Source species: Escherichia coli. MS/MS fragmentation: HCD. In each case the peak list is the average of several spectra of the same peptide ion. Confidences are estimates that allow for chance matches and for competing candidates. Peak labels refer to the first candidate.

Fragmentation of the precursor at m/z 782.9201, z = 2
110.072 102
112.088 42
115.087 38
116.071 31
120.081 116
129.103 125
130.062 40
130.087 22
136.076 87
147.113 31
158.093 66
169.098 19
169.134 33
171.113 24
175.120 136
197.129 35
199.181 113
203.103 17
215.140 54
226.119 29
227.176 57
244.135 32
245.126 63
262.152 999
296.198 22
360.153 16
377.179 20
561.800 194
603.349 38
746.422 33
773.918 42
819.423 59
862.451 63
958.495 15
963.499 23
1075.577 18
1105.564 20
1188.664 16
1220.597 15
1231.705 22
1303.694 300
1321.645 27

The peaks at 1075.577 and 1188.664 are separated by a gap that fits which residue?
Here the gap is 113.087, a match for leucine or isoleucine (L/I) with its residue mass of 113.084.

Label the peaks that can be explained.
[(175.120, "y1 +R"), (262.152, "y2 +S"), (377.179, "y3 +D"), (603.349, "y5 +LL"), (819.423, "y7 +SE"), (561.800, "y9++ +FR"), (227.176, "b2 +LL"), (746.422, "b6"), (1075.577, "b9 +SEL"), (1188.664, "b10 +L"), (1303.694, "b11 +D"), (158.093, "y1-NH3"), (245.126, "y2-NH3"), (360.153, "y3-NH3"), (958.495, "y8-NH3"), (1105.564, "y9-NH3"), (1220.597, "y10-NH3"), (1321.645, "y11-NH3"), (199.181, "a2"), (773.918, "precursor-H2O++"), (197.129, "internal-LT-H2O"), (215.140, "internal-LT"), (112.088, "imm(R-NH3)"), (120.081, "imm(F)")]

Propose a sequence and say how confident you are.
LLTDFRSELLDSR - confident

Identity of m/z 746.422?
m/z 746.422 corresponds to b6, i.e. the first 6 residues (LLTDFR), charge 1+.

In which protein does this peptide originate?
Glutamate decarboxylase alpha (gadA, P69908), residues 5 to 17.

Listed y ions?
y1, y2, y3, y5, y7 and y9.

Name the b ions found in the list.
b2, b6, b9, b10 and b11.